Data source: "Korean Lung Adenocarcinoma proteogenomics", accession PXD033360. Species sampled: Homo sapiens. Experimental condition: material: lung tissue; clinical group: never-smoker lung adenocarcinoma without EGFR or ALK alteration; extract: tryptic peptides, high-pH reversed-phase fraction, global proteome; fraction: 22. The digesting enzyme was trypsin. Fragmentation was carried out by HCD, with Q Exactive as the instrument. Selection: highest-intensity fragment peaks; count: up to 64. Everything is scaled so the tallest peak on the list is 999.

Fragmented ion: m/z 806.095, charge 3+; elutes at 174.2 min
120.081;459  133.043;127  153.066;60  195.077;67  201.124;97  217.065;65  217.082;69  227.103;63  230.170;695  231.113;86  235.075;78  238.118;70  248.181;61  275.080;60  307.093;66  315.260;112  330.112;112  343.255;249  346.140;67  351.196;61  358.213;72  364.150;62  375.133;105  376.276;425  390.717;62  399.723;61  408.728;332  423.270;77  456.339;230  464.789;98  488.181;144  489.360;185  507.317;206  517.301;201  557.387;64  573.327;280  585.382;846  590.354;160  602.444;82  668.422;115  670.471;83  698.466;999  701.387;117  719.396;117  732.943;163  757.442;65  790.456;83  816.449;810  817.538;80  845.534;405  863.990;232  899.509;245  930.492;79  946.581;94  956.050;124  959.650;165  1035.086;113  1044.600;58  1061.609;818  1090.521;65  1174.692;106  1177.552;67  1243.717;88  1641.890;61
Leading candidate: [+42.0106]-ASM[+15.9949]GTLAFDEYGRPFLIIK[+229.1629]
Est. probability: 99%
Modified residues: acetylation on the N-terminus, oxidation on M3 and a TMT 6/10/11-plex tag on K19
Chemical formula: C109[13C]4H175N24[15N]O31S
Protein match: T-complex protein 1 subunit epsilon (CCT5, P48643)
Residues: 2-20
Precursor neutral mass: 2415.263 Da
Peak identities:
120.081;459 [immonium F]  133.043;127 [?]  153.066;60 [?]  195.077;67 [?]  201.124;97 [?]  217.065;65 [?]  217.082;69 [?]  227.103;63 [?]  230.170;695 [intact tag]  231.113;86 [?]  235.075;78 [?]  238.118;70 [?]  248.181;61 [?]  275.080;60 [?]  307.093;66 [?]  315.260;112 [?]  330.112;112 [b3-H2O]  343.255;249 [?]  346.140;67 [?]  351.196;61 [?]  358.213;72 [int. PFL]  364.150;62 [?]  375.133;105 [?]  376.276;425 [y1]  390.717;62 [?]  399.723;61 [?]  408.728;332 [?]  423.270;77 [?]  456.339;230 [?]  464.789;98 [?]  488.181;144 [b5-H2O]  489.360;185 [y2]  507.317;206 [?]  517.301;201 [?]  557.387;64 [?]  573.327;280 [?]  585.382;846 [?]  590.354;160 [?]  602.444;82 [y3]  668.422;115 [y9^2]  670.471;83 [?]  698.466;999 [?]  701.387;117 [?]  719.396;117 [?]  732.943;163 [y10^2]  757.442;65 [?]  790.456;83 [y11^2]  816.449;810 [?]  817.538;80 [?]  845.534;405 [?]  863.990;232 [y12^2]  899.509;245 [y13^2]  930.492;79 [?]  946.581;94 [?]  956.050;124 [y14^2]  959.650;165 [y6]  1035.086;113 [y16^2]  1044.600;58 [?]  1061.609;818 [?]  1090.521;65 [?]  1174.692;106 [?]  1177.552;67 [?]  1243.717;88 [?]  1641.890;61 [?]